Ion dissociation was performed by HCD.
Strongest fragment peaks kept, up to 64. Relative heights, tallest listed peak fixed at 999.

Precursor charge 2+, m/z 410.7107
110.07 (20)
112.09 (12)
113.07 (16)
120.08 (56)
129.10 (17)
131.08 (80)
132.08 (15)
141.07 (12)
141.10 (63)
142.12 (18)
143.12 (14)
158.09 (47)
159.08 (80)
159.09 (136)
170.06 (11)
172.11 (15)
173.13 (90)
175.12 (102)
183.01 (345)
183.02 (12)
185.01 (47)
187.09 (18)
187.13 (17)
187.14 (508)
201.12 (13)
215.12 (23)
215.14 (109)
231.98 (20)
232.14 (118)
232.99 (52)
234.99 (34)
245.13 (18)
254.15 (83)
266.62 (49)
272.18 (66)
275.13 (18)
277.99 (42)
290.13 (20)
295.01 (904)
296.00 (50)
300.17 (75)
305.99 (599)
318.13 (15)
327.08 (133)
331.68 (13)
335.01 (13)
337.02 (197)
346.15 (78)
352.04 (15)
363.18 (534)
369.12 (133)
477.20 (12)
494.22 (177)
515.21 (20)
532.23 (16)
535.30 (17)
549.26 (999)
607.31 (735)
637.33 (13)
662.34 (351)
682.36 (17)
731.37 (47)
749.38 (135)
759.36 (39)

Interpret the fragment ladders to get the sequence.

The neutral mass of the precursor (m/z 410.7107, 2+) is 819.407 Da.

y ladder as read from the C-terminus, with water plus a proton (19.018) as the base:
y1 175.12: +156.10 = R
y2 232.14: +57.02 = G
y3 363.18: +131.04 = M
y4 549.26: +186.08 = W
y5 662.34: +113.08 = L/I
y6 749.38: +87.04 = S
Subtracting the last y ion from MH+: 71.03 = A

The peptide ASLWMGR is the match, with a theoretical mass of 819.406 Da. Caveat: nothing in these steps tells L from I.

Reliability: 0.99
Peak assignments: 112.09 R-NH3 immonium, 131.08 a2, 141.07 b2-H2O, 158.09 y1-NH3, 159.08 b2, 159.09 W immonium, 175.12 y1, 215.12 y2-NH3, 232.14 y2, 254.15 b3-H2O, 266.62 y4-NH3²⁺, 275.13 y4²⁺, 331.68 y5²⁺, 346.15 y3-NH3, 363.18 y3, 532.23 y4-NH3, 549.26 y4, 662.34 y5, 731.37 y6-H2O, 749.38 y6